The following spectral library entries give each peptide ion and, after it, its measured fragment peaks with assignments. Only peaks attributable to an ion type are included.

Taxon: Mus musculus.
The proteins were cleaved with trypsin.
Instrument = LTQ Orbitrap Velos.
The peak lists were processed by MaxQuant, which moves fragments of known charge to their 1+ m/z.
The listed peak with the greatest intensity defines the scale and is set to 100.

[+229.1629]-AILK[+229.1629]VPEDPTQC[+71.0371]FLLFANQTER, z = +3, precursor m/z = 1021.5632
230.170	3	tag ion
301.208	2	b1
442.824	2	b4²⁺
605.408	3	b7²⁺
718.352	4	y6
865.414	7	y7
978.498	4	y8
983.704	13	b5
1091.581	2	y9
1173.173	2	b16²⁺
1238.662	2	y10
1324.827	51	b8
1412.721	3	y11
1522.954	2	b10
1650.976	4	b11
1738.859	27	y14
1825.011	2	b12
1972.103	3	b13
2085.182	6	b14
3062.680	100	precursor
Confidence: near certain, 99%

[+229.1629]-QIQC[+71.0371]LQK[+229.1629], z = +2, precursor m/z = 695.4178
230.174	100	tag ion
330.239	19	a1
358.235	66	b1
376.283	27	y1
416.203	4	int IQC[+71.0371]
443.326	10	a2
471.321	23	b2
487.312	3	y2-NH3
504.343	17	y2
599.383	24	b3
617.431	16	y3
686.915	7	precursor-NH3²⁺
773.430	21	b4
791.479	23	y4
886.521	13	b5
902.511	4	y5-NH3
919.536	20	y5
1014.580	12	b6
1032.618	21	y6
1389.858	54	precursor
Confidence: near certain, 99%

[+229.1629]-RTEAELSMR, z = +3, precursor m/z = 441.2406
102.055	5	Imm-E
104.053	5	Imm-M
112.088	2	Imm-R-NH3
158.093	3	y1-NH3
175.119	12	y1
193.639	2	b1²⁺
289.135	1	y2-NH3
306.159	1	y2
308.684	5	b3²⁺
393.192	10	y3
470.294	2	b2-NH3
506.277	9	y4
574.301	3	b8²⁺
599.340	5	b3-NH3
635.322	5	y5
670.377	3	b4-NH3
706.357	3	y6
799.417	2	b5-NH3
816.443	5	b5
929.527	2	b6
998.545	1	b7-H2O
1016.560	10	b7
1321.711	100	precursor
Confidence: near certain, 99%